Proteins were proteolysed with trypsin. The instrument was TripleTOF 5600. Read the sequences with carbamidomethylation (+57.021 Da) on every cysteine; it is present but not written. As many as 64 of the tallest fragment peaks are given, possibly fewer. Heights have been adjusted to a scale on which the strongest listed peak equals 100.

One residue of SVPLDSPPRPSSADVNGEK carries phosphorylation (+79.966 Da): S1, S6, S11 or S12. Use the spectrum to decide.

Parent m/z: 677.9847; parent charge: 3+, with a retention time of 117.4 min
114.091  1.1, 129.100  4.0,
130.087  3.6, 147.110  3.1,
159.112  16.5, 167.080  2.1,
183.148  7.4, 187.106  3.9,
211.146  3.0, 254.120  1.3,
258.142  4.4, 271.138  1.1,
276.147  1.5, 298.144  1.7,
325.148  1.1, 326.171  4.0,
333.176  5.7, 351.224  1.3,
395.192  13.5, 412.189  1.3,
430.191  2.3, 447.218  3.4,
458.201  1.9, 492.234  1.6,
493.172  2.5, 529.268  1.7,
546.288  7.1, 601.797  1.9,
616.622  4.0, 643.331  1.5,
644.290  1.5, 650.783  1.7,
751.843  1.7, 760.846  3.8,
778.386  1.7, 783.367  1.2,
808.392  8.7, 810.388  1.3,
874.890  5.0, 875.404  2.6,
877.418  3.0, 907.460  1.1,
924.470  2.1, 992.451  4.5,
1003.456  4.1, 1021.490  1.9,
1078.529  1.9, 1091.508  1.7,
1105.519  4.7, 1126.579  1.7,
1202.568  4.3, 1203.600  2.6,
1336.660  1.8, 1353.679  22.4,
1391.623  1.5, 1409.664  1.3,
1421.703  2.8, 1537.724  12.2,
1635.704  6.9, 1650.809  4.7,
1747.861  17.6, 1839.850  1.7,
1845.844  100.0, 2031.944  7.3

Position of the modification: S6. Written out: SVPLDS[+79.9663]PPRPSSADVNGEK. It is S6, and not S1, that fits y16(2+) at 874.890, y15 at 1635.704 and y17 at 1845.844. y10 at 1003.456 and y13 at 1353.679 can be matched with the modification on S6, but not with it on S11. Placement on S6 fits y10 at 1003.456 and y13 at 1353.679; placement on S12 does not.

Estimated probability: 98%
Interpreted peaks:
130.087 → y1-NH3
147.110 → y1
159.112 → a2
183.148 → internal PL-CO
187.106 → b2
211.146 → internal PL
258.142 → y2-H2O
271.138 → internal VNG
326.171 → internal PLD
333.176 → y3
430.191 → y4-NH3
447.218 → y4
493.172 → internal PLDS[+79.9663]
529.268 → y5-NH3
546.288 → y5
644.290 → y6-NH3
751.843 → y14-H2O(2+)
760.846 → y14(2+)
874.890 → y16(2+)
1003.456 → y10
1336.660 → y13-NH3
1353.679 → y13
1537.724 → y15-H3PO4
1635.704 → y15
1650.809 → y16-H3PO4
1747.861 → y17-H3PO4
1845.844 → y17
2031.944 → p